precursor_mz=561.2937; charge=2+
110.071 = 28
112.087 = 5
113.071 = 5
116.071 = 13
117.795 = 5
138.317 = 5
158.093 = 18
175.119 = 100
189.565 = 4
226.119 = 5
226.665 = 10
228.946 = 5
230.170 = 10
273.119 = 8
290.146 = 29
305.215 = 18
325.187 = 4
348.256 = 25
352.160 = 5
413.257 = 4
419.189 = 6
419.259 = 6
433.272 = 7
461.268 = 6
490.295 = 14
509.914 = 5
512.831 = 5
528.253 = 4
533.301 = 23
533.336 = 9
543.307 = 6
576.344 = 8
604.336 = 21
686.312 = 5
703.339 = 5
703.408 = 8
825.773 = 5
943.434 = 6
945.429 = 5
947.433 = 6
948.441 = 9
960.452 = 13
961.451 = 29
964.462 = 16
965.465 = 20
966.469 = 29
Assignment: (+304.21)-NNAVEDR 0.99
Chemical formula: C39[13C]7H77N13[15N]2O17
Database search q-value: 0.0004
Protein: CUGBP Elav-like family member 1 (CELF1, Q92879)
Protein positions: 102-108
Neutral mass: 1120.573 Da
Peak annotations:
y1 175.119
y2 290.146
y3 419.189
y6 703.339
b1 419.259
b2 533.301
b3 604.336
b4 703.408
y1-17 158.093
y2-17 273.119
y6-17 686.312
a3 576.344
R-17 immonium 112.087
whole tag 305.215

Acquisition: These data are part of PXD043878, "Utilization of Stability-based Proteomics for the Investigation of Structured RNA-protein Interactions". The origin of the sample is Homo sapiens. Recorded for this sample: strain: LNCaP; material: nuclear lysate. Protein cleavage by trypsin. Spectra were recorded on Orbitrap Exploris 480 using HCD fragmentation.